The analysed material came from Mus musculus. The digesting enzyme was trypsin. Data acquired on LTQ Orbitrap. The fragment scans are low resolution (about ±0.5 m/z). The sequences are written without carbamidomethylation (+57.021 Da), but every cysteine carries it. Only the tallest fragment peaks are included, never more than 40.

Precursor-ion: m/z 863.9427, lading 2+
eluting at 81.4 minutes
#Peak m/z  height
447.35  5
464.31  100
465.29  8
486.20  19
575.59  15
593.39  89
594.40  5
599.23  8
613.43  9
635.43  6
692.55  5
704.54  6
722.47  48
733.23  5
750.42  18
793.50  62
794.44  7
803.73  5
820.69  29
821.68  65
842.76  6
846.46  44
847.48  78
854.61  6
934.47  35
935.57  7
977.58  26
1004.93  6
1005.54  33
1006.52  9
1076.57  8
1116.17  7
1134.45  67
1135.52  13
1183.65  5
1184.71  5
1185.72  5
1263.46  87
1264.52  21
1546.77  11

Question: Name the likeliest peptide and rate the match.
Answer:
1. DMLYQVLAAEEPSVR[+6.0201] (prob. 0.99)

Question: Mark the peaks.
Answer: y4-NH3 (447.35); y4 (464.31); y4 iso1 (465.29); y5 (593.39); y5 iso1 (594.40); y6 (722.47); b6-NH3 (733.23); b6 (750.42); y7 (793.50); y7 iso1 (794.44); b7-NH3 or y8-H2O (846.46); y8-NH3 (847.48); b8 (934.47); b8 iso1 (935.57); y9 (977.58); b9 (1005.54); b9 iso1 (1006.52); y10 (1076.57); b10 (1134.45); b10 iso1 (1135.52); b14 (1546.77)

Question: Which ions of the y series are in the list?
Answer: y4, y5, y6, y7, y9 and y10.

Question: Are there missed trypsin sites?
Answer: No missed cleavages.

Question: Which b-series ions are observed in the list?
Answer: b6, b8, b9, b10 and b14.